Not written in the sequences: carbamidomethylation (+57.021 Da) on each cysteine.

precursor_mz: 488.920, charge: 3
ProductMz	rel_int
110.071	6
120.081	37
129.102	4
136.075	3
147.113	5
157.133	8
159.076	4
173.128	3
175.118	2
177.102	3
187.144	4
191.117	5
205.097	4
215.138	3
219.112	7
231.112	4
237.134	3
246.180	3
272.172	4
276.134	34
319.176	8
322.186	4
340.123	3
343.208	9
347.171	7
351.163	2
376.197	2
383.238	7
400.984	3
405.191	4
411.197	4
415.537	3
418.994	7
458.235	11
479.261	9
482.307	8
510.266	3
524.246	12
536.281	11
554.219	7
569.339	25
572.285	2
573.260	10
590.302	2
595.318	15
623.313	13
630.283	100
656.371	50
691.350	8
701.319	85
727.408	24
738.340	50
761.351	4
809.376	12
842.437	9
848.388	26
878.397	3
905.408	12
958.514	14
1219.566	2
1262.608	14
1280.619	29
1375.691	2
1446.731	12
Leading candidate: AIHSDVDASSVHVK, confident
Modifications: none | Molecular formula: C62H101N19O22 | Calculated mass: 1463.7369 Da | Protein: Propionyl-CoA carboxylase alpha chain, mitochondrial (Pcca, Q91ZA3) | Residues: 87-100 | Species: Mus musculus | Measured neutral mass: 1463.738 Da | Specificity: one end was not made by the enzyme | Residues the ladder does not order: A1-I2, S4-D5
Labelled peaks:
b7	738.34
y6	656.37
y12	1280.62
y5	569.34
y7	727.41
a6	595.32
y12-H2O	1262.61
b6	623.31
b8	809.38
b5	524.25
y8	842.44
y4	482.31
a2	157.13
y3	383.24
H immonium	110.07
y1	147.11
int. SSVH	411.20
b8++	405.19
y1-H2O	129.10
b3	322.19
y2	246.18
b9-H2O	878.40
int. HSD	340.12
b12	1219.57
y13-H2O	1375.69
y11++	572.29

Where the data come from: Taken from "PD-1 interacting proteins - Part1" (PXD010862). The material is from Mus musculus. The sample: material: CD4+ effector T cells; extract: Strep-Tactin affinity purification of PD-1 complexes. Digest: trypsin. The instrument used was Orbitrap Fusion Lumos. Multiply charged fragments may be listed at their singly charged m/z, since the data were charge-deconvoluted.